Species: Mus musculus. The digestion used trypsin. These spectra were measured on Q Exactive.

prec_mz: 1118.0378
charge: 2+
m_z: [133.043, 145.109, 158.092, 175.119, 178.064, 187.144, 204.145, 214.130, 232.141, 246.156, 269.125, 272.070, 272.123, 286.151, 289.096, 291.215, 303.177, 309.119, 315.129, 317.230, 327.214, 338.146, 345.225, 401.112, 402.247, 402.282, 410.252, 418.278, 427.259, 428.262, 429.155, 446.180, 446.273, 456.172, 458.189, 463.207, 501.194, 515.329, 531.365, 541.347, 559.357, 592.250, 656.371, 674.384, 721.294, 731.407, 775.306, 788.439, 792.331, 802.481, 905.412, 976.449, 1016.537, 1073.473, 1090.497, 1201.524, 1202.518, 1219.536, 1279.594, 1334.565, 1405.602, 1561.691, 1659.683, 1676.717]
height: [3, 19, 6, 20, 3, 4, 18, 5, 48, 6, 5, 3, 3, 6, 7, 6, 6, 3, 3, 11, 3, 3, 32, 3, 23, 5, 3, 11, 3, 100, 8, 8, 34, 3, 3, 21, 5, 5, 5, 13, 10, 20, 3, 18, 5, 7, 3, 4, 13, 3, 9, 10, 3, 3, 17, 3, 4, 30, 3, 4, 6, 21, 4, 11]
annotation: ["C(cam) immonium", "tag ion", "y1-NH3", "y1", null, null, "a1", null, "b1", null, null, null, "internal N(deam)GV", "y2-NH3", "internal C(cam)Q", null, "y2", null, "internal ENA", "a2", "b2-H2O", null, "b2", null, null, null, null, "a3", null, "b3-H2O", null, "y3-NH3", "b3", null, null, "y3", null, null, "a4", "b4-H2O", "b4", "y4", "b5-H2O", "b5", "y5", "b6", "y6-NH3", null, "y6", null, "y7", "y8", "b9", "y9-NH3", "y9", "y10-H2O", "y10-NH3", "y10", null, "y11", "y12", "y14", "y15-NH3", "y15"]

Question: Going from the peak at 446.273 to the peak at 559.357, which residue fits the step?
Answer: The difference is 113.084, which corresponds to leucine or isoleucine (L/I), residue mass 113.084.

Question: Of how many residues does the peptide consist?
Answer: Residues: 19.

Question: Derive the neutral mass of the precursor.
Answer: Mass (neutral) 2234.061 Da, computed as (m/z − 1.00728) × 2.

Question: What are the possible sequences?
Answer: {"(itraq4)-SLTIN(deam)GVADENALAEEC(cam)QR": "confident"}

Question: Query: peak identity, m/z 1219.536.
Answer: The signal at m/z 1219.536 corresponds to y10, namely the last 10 residues (ENALAEECQR), charge 1+.

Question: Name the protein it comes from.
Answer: DnaJ homolog subfamily B member 6 (Dnajb6, O54946), residues 227 to 245.

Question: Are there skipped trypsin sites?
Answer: None present.

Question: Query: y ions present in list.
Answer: y1, y2, y3, y4, y5, y6, y7, y8, y9, y10, y11, y12, y14 and y15.